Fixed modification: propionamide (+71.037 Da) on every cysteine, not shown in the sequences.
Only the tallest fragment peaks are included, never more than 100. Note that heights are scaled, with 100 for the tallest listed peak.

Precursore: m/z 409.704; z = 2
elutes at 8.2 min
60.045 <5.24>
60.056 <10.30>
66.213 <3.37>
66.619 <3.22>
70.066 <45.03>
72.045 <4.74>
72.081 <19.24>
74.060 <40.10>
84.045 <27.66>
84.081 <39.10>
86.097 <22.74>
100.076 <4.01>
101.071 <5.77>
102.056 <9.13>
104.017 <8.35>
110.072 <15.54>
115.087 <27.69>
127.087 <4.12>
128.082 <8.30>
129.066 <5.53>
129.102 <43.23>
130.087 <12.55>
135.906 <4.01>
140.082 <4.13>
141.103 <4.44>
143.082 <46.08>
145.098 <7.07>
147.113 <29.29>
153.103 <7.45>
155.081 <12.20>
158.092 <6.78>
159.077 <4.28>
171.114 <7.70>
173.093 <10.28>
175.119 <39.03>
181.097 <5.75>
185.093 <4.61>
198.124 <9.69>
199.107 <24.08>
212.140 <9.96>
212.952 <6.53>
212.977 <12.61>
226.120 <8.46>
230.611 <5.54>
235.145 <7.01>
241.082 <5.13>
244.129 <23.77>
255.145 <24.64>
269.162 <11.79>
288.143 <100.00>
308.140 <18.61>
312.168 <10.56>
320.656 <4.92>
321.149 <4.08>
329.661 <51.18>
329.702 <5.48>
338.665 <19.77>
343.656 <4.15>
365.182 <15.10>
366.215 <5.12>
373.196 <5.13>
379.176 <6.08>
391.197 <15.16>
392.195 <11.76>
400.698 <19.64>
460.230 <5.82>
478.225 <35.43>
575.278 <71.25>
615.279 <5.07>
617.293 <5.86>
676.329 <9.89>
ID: AATPSSER
Probability: 98%
Modified residues: none; Elemental formula: C32H55N11O14; Calculated monoisotopic mass: 817.3930 Da; Share of listed intensity explained: 61%; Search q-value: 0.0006; Protein match: StAR-related lipid transfer protein 7, mitochondrial (STARD7, A0A3Q1LZP9); Position in protein: 362-369; Taxon: Bos taurus; Precursor neutral mass: 817.393 Da
Interpreted peaks: 60.05 is Imm-S, 70.07 is Imm-P, 74.06 is Imm-T, 84.05 is Imm-E-H2O, 102.06 is Imm-E, 115.09 is a2+, 143.08 is b2+, 145.10 is AT-CO internal, 155.08 is AT-H2O internal, 158.09 is y1-NH3+, 171.11 is TP-CO internal, 173.09 is AT internal, 175.12 is y1+, 181.10 is TP-H2O internal, 185.09 is PS internal, 199.11 is TP internal, 226.12 is b3-H2O+, 230.61 is y4-H2O++, 244.13 is b3+, 288.14 is y5++, 329.66 is y6-H2O++, 338.67 is y6++, 365.18 is y7-H2O++, 391.20 is y3+, 400.70 is prec-H2O++, 478.23 is y4+, 575.28 is y5+, 676.33 is y6+

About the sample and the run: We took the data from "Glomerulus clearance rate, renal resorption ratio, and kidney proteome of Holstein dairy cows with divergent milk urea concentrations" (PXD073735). Organism(s): Bos taurus. The sample: strain: German Holstein; material: kidney cortex and medulla; medium: total mixed ration, 15% crude protein. Peptides were generated by digestion with trypsin. Spectrometer: Q Exactive HF.